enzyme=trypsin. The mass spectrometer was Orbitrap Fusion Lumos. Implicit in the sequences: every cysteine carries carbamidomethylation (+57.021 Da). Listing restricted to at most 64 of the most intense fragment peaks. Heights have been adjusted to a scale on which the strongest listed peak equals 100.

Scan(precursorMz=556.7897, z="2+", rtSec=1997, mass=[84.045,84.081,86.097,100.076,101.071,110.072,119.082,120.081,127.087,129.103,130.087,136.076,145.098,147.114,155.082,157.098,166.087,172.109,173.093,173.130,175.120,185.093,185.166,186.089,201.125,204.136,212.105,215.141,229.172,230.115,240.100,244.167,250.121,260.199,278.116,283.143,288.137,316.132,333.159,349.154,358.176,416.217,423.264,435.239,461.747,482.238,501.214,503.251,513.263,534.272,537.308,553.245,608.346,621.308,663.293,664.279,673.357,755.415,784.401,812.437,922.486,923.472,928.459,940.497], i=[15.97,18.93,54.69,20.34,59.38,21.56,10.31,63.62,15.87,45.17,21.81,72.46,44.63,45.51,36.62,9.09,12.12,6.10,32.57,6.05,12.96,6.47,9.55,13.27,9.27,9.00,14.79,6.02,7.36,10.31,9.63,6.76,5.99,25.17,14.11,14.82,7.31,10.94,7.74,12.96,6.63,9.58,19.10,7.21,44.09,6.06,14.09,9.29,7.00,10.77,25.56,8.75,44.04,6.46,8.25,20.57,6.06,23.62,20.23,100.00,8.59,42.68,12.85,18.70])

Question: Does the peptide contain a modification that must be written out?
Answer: Nope.

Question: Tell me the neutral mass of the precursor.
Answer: Computed: 1111.565 Da. Method: (m/z − 1.00728) × 2.

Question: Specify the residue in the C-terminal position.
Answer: Lysine, symbol K.

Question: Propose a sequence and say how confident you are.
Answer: ATQGFANYLK (prob. 99%)

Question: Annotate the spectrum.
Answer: 84.045 is immonium Q-NH3; 84.081 is immonium K-NH3; 86.097 is immonium L/I; 101.071 is immonium Q; 120.081 is immonium F; 129.103 is y1-H2O; 130.087 is y1-NH3; 136.076 is immonium Y; 145.098 is a2; 147.114 is y1; 155.082 is b2-H2O; 173.093 is b2; 186.089 is int QG; 212.105 is int TQ-H2O; 230.115 is int TQ; 250.121 is int NY-CO; 260.199 is y2; 278.116 is int NY; 283.143 is b3-H2O; 333.159 is int QGF; 349.154 is int ANY; 358.176 is b4; 423.264 is y3; 537.308 is y4; 608.346 is y5; 755.415 is y6; 812.437 is y7; 923.472 is y8-NH3; 940.497 is y8